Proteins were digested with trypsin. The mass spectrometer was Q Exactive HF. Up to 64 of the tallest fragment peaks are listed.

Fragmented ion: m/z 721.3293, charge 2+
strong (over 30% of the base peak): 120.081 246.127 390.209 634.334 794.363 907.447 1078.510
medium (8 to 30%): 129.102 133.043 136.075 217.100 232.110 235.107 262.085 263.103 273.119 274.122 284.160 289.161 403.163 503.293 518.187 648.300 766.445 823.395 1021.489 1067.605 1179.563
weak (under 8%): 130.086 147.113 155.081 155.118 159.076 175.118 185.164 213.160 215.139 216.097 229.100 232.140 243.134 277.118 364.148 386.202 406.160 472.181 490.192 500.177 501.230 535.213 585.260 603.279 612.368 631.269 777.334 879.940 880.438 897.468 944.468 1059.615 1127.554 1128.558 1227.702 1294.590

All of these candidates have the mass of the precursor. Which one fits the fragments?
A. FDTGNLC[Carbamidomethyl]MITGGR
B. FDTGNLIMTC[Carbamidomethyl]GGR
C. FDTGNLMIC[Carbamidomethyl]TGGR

A, i.e. FDTGNLC[Carbamidomethyl]MITGGR. Compare the matched b and y ions: 16 for A, 13 for B and 14 for C.

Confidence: 99%
Ions assigned:
imm. F 120.08
imm. C(cam) 133.04
int. TG 159.08
y1 175.12
int. IT 215.14
int. TGG 216.10
y2 232.14
a2 235.11
int. LC[Carbamidomethyl]-CO 246.13
b2 263.10
int. TGN 273.12
int. LC[Carbamidomethyl] 274.12
y3 289.16
b3 364.15
int. TGNL 386.20
y4 390.21
b4-H2O 403.16
y5 503.29
b5-NH3 518.19
b5 535.21
b6-NH3 631.27
y6 634.33
b6 648.30
y7-NH3 777.33
y7 794.36
y8 907.45
y9 1021.49
y10 1078.51
y11 1179.56
y12 1294.59